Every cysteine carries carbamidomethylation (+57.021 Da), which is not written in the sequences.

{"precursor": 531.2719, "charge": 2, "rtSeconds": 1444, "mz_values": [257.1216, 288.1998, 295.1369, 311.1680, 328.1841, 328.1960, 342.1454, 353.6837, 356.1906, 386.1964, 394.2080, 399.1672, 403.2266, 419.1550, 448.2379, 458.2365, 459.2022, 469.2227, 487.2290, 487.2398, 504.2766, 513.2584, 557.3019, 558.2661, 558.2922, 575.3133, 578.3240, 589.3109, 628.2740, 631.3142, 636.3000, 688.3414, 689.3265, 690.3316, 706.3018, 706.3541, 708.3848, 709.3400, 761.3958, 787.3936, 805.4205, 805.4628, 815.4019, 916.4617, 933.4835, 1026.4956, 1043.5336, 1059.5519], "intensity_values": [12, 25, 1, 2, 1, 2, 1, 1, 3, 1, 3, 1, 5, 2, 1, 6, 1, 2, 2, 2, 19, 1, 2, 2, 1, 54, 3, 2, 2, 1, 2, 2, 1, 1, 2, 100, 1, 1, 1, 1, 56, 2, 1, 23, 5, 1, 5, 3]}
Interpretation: GAQVMATDLR, probability 99%
Explained intensity: 89%
Bonds covered: 7 of 9
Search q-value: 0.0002
From protein: UDP-N-acetylglucosamine 1-carboxyvinyltransferase (murA, B8GZB1)
Observed mass: 1060.529 Da
Termini: one end was not made by the enzyme
Peaks accounted for: 257.1216: b3 | 288.1998: y2 | 328.1960: a4 | 353.6837: y6²⁺ | 356.1906: b4 | 386.1964: y3-NH3 | 394.2080: y7-H2O²⁺ | 403.2266: y3 | 419.1550: internal-MATD | 458.2365: y8-H2O²⁺ | 469.2227: b5-H2O | 487.2290: b5 | 487.2398: y4-NH3 | 504.2766: y4 | 557.3019: y5-H2O | 558.2661: b6 | 558.2922: y5-NH3 | 575.3133: y5 | 688.3414: y6-H2O | 689.3265: y6-NH3 | 706.3541: y6 | 787.3936: y7-H2O | 805.4205: y7 | 916.4617: y8-NH3 | 933.4835: y8

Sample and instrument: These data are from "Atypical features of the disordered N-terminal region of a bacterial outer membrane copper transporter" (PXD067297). Sample origin: Caulobacter vibrioides NA1000. Sample conditions: strain: NA1000; medium: PYE. Proteins were digested with trypsin. Source instrument: timsTOF Pro.